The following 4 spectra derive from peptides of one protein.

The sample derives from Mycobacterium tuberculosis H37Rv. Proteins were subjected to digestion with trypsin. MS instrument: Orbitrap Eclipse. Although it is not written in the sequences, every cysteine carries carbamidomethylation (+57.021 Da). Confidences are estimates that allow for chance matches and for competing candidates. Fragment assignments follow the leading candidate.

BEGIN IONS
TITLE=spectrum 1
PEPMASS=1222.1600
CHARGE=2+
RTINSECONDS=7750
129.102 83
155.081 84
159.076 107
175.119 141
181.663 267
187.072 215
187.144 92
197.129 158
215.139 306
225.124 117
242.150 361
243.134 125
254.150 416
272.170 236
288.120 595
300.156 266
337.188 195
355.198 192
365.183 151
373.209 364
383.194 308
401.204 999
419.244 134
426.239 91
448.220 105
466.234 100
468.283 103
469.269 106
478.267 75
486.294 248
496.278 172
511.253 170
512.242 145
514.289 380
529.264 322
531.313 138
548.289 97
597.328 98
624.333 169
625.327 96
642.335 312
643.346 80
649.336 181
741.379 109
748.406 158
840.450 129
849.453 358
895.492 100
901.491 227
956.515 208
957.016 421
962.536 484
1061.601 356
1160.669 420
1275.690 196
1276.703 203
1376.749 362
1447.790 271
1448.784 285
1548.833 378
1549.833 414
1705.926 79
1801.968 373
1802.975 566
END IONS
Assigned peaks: {"internal-PG": 155.081, "internal-TG": 159.076, "y1": 175.119, "internal-GE": 187.072, "a2": 187.144, "b2-H2O": 197.129, "b2": 215.139, "internal-EI-H2O": 225.124, "internal-IQ": 242.150, "internal-EI": 243.134, "b3-H2O": 254.150, "internal-TGE": 288.120, "internal-GEI": 300.156, "internal-PGVT": 355.198, "a4": 373.209, "b4-H2O": 383.194, "b4": 401.204, "y3": 419.244, "internal-PGVTA": 426.239, "a5": 486.294, "b5-H2O": 496.278, "b5": 514.289, "y4": 548.289, "b6-H2O": 624.333, "b6-NH3": 625.327, "y5": 649.336, "y6": 748.406, "y7": 849.453, "b9": 895.492, "y17^2": 901.491, "y18-H2O^2": 956.515, "y18-NH3^2": 957.016, "y8": 962.536, "y9": 1061.601, "y10": 1160.669, "y11": 1275.690, "y11+i": 1276.703, "y12": 1376.749, "y13": 1447.790, "y13+i": 1448.784, "y14": 1548.833, "y14+i": 1549.833, "y17": 1801.968, "y17+i": 1802.975}
What it could be:
* LTGEIQPGVTATDVVLTVTEMLR (confidence 0.99)

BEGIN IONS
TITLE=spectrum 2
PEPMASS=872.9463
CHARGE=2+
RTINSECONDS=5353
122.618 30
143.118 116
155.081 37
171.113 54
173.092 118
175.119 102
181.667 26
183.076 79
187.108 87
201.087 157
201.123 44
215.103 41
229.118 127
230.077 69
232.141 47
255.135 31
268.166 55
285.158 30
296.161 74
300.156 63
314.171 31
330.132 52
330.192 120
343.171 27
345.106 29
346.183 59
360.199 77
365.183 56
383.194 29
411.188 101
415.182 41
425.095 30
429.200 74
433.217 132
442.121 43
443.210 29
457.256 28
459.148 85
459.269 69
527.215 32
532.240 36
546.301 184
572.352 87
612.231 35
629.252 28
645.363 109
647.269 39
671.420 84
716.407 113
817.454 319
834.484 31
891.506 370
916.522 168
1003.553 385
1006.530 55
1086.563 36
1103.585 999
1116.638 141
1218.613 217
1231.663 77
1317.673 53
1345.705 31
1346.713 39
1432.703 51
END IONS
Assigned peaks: {"a2": 143.118, "b2": 171.113, "y1": 175.119, "b3": 285.158, "internal-DND": 345.106, "y3": 346.183, "y4": 433.217, "internal-NDND": 459.148, "y5": 546.301, "b6-NH3": 612.231, "b6": 629.252, "y6": 645.363, "y7": 716.407, "y8": 817.454, "y9": 916.522, "y10": 1003.553, "y11": 1116.638, "y12": 1231.663, "y13": 1345.705, "y13+i": 1346.713}
What it could be:
* AVNDNDLSVTAVLSGNR (confidence 0.99)

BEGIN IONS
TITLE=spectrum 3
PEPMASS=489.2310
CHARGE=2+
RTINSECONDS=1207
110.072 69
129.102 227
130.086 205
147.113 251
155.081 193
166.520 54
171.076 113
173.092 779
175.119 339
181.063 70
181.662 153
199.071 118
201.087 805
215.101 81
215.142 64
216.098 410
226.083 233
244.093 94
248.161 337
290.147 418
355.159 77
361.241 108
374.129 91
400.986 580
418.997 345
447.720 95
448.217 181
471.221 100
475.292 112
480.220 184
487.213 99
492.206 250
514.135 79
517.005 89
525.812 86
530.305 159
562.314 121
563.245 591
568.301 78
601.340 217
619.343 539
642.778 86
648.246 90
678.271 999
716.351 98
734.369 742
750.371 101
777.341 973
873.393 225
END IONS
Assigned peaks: {"y1-H2O": 129.102, "y1-NH3": 130.086, "y1": 147.113, "a2": 216.098, "b2-H2O": 226.083, "b2": 244.093, "y2": 248.161, "y3": 361.241, "internal-DGSN": 374.129, "y4": 475.292, "y6": 619.343, "y7-H2O": 716.351, "y7": 734.369}
What it could be:
* NEDGSNITK (confidence 0.99)

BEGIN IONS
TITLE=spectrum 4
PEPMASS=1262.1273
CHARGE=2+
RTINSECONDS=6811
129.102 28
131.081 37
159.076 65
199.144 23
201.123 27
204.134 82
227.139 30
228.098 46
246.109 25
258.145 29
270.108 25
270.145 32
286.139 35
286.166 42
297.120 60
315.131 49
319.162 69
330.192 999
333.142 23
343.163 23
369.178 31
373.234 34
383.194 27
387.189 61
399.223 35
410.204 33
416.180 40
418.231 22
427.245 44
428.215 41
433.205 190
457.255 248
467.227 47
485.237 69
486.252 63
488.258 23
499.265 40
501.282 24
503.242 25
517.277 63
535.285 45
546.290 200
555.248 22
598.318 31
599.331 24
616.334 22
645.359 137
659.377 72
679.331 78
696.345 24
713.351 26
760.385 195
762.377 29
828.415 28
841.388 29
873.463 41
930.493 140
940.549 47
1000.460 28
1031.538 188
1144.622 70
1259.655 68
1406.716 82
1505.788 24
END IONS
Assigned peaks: {"y1-H2O": 129.102, "a2": 131.081, "b2": 159.076, "internal-SL": 201.123, "y2": 204.134, "b3-H2O": 228.098, "b3": 246.109, "internal-SLG": 258.145, "internal-GLD": 286.139, "b4-H2O": 315.131, "y3": 319.162, "b4": 333.142, "internal-LND": 343.163, "internal-LDGT": 387.189, "internal-LGLD": 399.223, "y4-NH3": 416.180, "b5-H2O": 428.215, "y4": 433.205, "b6-H2O": 485.237, "b6": 503.242, "y5": 546.290, "b7-H2O": 598.318, "b7": 616.334, "y6": 645.359, "b8-H2O": 713.351, "y7": 760.385, "y8": 873.463, "y9": 930.493, "b11-H2O": 1000.460, "y10": 1031.538, "y11": 1144.622, "y12": 1259.655, "y13": 1406.716, "y14": 1505.788}
What it could be:
* SASSLGLDGTEVFDITGIDVLNDGK (confidence 0.99)

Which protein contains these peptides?
Aconitate hydratase A (acn, O53166).

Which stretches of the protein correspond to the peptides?
NEDGSNITK (50-58), LTGEIQPGVTATDVVLTVTEMLR (248-270), AVNDNDLSVTAVLSGNR (562-578), SASSLGLDGTEVFDITGIDVLNDGK (868-892).

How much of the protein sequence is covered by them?
74 of the 943 residues, or 8%.